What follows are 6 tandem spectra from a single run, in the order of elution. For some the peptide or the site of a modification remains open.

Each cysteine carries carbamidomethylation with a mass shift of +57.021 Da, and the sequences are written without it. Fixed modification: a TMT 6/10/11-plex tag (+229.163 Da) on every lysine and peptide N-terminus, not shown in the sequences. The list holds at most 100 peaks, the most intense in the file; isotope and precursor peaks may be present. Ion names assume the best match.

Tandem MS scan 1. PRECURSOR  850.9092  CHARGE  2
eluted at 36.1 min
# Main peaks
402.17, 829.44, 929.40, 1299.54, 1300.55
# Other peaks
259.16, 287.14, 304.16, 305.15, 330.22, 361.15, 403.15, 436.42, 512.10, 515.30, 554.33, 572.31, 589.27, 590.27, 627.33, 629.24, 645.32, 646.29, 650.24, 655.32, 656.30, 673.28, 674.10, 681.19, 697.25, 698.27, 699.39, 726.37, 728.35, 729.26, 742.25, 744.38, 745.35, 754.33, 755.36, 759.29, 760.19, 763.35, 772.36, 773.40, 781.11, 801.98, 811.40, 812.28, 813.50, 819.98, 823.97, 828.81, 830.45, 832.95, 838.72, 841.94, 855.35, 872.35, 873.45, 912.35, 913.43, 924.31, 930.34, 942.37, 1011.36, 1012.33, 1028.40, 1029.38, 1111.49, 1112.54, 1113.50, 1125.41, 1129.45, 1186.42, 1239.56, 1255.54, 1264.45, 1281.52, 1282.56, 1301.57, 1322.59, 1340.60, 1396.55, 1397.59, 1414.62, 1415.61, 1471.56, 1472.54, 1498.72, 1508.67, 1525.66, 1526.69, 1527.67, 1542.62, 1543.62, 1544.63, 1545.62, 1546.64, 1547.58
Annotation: 402.17 [b2+]; 403.15 [b2+ isotope]; 629.24 [y6-NH3+]; 645.32 [a5+]; 655.32 [b5-H2O+]; 656.30 [b5-H2O+ isotope]; 673.28 [b5+]; 674.10 [b5+ isotope]; 744.38 [a6+]; 754.33 [b6-H2O+]; 755.36 [b6-H2O+ isotope]; 772.36 [b6+]; 773.40 [b6+ isotope]; 829.44 [b7+]; 830.45 [b7+ isotope]; 841.94 [parent-H2O++]; 872.35 [y8+]; 873.45 [y8+ isotope]; 912.35 [y9-NH3+]; 913.43 [y9-NH3+ isotope]; 929.40 [y9+]; 930.34 [y9+ isotope]; 1028.40 [y10+]; 1029.38 [y10+ isotope]; 1112.54 [b10+]; 1113.50 [b10+ isotope]; 1129.45 [y11+]; 1281.52 [y13-H2O+]; 1299.54 [y13+]; 1300.55 [y13+ isotope]; 1340.60 [b12+]; 1526.69 [b14+]; 1527.67 [b14+ isotope]
Suggested sequence: GDP(+15.99)GTVGP(+15.99)P(+15.99)GPMGER
Assignment confidence: fairly high, 90%
Measured neutral mass: 1699.804 Da
Order not shown by the fragments: G1-D2, P3-G4, P8-G10, P11-M12, G13-E14

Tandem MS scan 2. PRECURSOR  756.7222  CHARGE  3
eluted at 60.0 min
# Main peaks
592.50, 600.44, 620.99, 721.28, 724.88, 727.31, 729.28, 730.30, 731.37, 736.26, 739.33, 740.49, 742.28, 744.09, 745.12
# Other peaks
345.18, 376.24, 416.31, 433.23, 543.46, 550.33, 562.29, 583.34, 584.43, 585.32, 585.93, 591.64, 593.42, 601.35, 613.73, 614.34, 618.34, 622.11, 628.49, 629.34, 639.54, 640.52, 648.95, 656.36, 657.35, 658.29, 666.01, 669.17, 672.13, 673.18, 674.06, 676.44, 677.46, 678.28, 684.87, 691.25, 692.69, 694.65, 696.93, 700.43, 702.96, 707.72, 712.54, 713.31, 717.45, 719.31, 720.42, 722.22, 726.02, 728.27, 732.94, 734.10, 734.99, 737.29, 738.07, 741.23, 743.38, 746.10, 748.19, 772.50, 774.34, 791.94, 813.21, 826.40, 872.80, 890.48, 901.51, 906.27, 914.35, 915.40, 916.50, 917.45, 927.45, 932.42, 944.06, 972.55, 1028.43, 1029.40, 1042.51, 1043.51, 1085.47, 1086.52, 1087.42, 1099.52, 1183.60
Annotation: 376.24 [y1+]; 433.23 [y2+]; 543.46 [b10++]; 562.29 [y3+]; 592.50 [y10++]; 620.99 [y11++]; 640.52 [b12++]; 684.87 [y12++]; 691.25 [y4+]; 720.42 [y13++]; 731.37 [y5-NH3+]; 772.50 [b6+]; 915.40 [y7-NH3+]; 932.42 [y7+]; 1028.43 [b9+]; 1085.47 [b10+]; 1183.60 [y10+]
Suggested sequence: GEP(+15.99)GSVGAQGPPGPSGEEGK
Assignment confidence: low, 60%
Measured neutral mass: 2267.145 Da

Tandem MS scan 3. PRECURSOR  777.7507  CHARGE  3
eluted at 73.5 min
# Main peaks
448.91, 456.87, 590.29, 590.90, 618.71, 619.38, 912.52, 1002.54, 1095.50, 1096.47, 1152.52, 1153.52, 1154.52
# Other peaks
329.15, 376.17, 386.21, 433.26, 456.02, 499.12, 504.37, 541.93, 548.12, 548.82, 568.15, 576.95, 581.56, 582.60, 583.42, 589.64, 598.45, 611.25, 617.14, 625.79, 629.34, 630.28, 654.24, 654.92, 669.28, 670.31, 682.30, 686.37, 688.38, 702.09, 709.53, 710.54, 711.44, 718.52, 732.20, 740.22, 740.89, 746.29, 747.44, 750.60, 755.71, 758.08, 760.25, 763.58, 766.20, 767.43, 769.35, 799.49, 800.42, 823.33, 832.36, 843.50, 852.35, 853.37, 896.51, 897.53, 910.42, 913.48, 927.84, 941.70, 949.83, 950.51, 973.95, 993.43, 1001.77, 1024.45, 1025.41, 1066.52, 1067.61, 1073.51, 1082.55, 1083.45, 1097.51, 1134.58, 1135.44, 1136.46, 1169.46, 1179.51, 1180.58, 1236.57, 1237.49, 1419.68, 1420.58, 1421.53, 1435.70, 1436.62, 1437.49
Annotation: 329.15 [b1+]; 376.17 [y1+]; 386.21 [b2+]; 433.26 [y2+]; 456.87 [y7++]; 499.12 [b3+]; 590.29 [y10++]; 618.71 [y11++]; 629.34 [y4+]; 630.28 [y4+ isotope]; 654.24 [y12++]; 669.28 [b5+]; 670.31 [b5+ isotope]; 686.37 [y5+]; 710.54 [b14++]; 799.49 [y6+]; 800.42 [y6+ isotope]; 853.37 [b7+]; 910.42 [b8+]; 912.52 [y7+]; 913.48 [y7+ isotope]; 1024.45 [b9+]; 1082.55 [y9+]; 1083.45 [y9+ isotope]; 1095.50 [b10+]; 1134.58 [b11-H2O+]; 1152.52 [b11+]; 1179.51 [y10+]; 1180.58 [y10+ isotope]; 1236.57 [y11+]; 1237.49 [y11+ isotope]; 1419.68 [b14+]
Suggested sequence: VGP(+15.99)P(+15.99)GPSGNAGPP(+15.99)GP(+15.99)P(+15.99)GPVGK
Assignment confidence: medium, 65%
Also possible: VGPP(+15.99)GP(+15.99)SGNAGPP(+15.99)GP(+15.99)P(+15.99)GPVGK [very low, 5%]
The fragments leave the site open.
Measured neutral mass: 2330.230 Da

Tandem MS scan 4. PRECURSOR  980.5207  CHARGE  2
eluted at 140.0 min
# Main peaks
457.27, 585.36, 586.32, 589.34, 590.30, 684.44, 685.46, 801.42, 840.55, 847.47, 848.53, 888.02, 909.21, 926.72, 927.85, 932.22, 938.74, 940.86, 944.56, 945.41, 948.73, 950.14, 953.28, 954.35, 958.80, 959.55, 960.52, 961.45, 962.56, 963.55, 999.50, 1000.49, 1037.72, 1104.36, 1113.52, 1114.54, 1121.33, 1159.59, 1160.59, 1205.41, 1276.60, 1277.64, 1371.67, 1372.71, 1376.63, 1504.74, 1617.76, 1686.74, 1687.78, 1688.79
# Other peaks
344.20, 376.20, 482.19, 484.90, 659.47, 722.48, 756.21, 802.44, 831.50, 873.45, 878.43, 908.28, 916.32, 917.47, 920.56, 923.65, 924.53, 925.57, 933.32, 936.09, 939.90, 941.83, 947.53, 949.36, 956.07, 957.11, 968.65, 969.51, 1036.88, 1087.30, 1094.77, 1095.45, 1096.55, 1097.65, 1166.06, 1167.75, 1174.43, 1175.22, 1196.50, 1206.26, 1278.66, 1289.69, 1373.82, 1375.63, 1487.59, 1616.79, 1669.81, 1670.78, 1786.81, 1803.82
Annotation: 344.20 [b1+]; 457.27 [b2+]; 585.36 [b3+]; 589.34 [y5+]; 684.44 [b4+]; 801.42 [y7+]; 847.47 [b5+]; 944.56 [b6-NH3+]; 961.45 [b6+]; 999.50 [y9+]; 1113.52 [y10+]; 1159.59 [b8+]; 1276.60 [y11+]; 1371.67 [b10+]; 1375.63 [y12+]; 1616.79 [y14+]; 1617.76 [y14+ isotope]; 1669.81 [b13-NH3+]
Suggested sequence: NIQVYNPTPN(+0.98)SLDVR
Assignment confidence: high, 98%
Measured neutral mass: 1959.027 Da
Order not shown by the fragments: P7-T8, P9-N10, S11-R15

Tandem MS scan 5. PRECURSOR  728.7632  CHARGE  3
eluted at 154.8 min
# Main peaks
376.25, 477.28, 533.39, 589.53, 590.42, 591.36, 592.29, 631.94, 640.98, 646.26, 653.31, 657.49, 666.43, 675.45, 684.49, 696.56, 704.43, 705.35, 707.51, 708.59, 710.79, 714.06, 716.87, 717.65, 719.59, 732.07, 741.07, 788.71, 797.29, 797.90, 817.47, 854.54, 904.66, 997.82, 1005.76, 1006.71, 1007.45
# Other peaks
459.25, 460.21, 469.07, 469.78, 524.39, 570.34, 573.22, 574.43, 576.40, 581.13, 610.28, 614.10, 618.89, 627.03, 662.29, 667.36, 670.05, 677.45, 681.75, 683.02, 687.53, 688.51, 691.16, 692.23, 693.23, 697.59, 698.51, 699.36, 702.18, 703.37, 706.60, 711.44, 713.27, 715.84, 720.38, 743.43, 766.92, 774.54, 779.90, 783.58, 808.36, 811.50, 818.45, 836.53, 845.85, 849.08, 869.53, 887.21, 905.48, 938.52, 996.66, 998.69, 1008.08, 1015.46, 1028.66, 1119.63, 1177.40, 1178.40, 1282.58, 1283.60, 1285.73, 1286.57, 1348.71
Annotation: 376.25 [y1+]; 477.28 [y2+]; 533.39 [b7++]; 570.34 [b3+]; 591.36 [y3+]; 592.29 [y3+ isotope]; 631.94 [b9-H2O++]; 640.98 [b9++]; 684.49 [b10++]; 704.43 [y4+]; 705.35 [y4+ isotope]; 732.07 [b11-H2O++]; 741.07 [b11++]; 797.29 [b12++]; 817.47 [y5+]; 818.45 [y5+ isotope]; 836.53 [b5+]; 854.54 [b13++]; 904.66 [y6+]; 905.48 [y6+ isotope]; 1005.76 [y7+]; 1006.71 [y7+ isotope]; 1119.63 [y8+]; 1348.71 [y10+]
Suggested sequence: VQLLH(+15.99)TQNTSLINTK
Assignment confidence: low, 40%
Measured neutral mass: 2183.268 Da

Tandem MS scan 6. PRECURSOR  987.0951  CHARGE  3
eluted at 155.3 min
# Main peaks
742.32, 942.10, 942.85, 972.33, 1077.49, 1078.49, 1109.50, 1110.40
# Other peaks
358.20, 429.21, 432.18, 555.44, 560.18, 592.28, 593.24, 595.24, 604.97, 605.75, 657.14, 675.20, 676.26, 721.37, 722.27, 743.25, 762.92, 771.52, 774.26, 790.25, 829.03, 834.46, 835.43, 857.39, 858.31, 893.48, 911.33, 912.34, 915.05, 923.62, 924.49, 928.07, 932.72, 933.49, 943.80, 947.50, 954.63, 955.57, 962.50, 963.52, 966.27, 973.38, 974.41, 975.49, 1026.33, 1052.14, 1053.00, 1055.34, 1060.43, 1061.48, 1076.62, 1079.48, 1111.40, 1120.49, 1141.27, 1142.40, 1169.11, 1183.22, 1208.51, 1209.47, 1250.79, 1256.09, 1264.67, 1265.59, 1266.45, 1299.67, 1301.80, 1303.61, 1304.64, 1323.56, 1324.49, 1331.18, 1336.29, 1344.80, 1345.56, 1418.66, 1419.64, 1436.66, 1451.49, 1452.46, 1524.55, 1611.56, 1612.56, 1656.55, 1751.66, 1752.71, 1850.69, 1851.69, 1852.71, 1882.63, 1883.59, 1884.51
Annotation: 358.20 [b1+]; 432.18 [y3+]; 555.44 [y8++]; 592.28 [b3+]; 593.24 [b3+ isotope]; 595.24 [y4+]; 721.37 [b4+]; 722.27 [b4+ isotope]; 742.32 [y5+]; 743.25 [y5+ isotope]; 771.52 [y11++]; 829.03 [y12++]; 834.46 [b5+]; 835.43 [b5+ isotope]; 857.39 [y6+]; 858.31 [y6+ isotope]; 942.10 [y14++]; 962.50 [b6+]; 963.52 [b6+ isotope]; 972.33 [y7+]; 973.38 [y7+ isotope]; 1052.14 [b15++]; 1060.43 [b7-NH3+]; 1061.48 [b7-NH3+ isotope]; 1077.49 [b7+]; 1078.49 [b7+ isotope]; 1109.50 [y8+ or b16++]; 1183.22 [b17++]; 1208.51 [y9+]; 1209.47 [y9+ isotope]; 1264.67 [b18++]; 1303.61 [b9+]; 1304.64 [b9+ isotope]; 1323.56 [y10+]; 1344.80 [b19++]; 1418.66 [b10+]; 1419.64 [b10+ isotope]; 1656.55 [y12+]; 1751.66 [b12+]; 1752.71 [b12+ isotope]; 1850.69 [b13+]; 1851.69 [b13+ isotope]; 1882.63 [y14+]; 1883.59 [y14+ isotope]
Suggested sequence: QAYEIQDPEDW(+31.99)DVHDDFYCPR
Assignment confidence: fairly high, 90%
Measured neutral mass: 2958.263 Da
Order not shown by the fragments: A2-Y3, P8-E9, P20-R21

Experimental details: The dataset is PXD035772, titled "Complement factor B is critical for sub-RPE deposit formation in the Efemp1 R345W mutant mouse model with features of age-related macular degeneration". Organism(s): Mus musculus. The digestion used trypsin. Run on Orbitrap Fusion Lumos, fragmented with CID. Fragment tolerance: 0.5 m/z.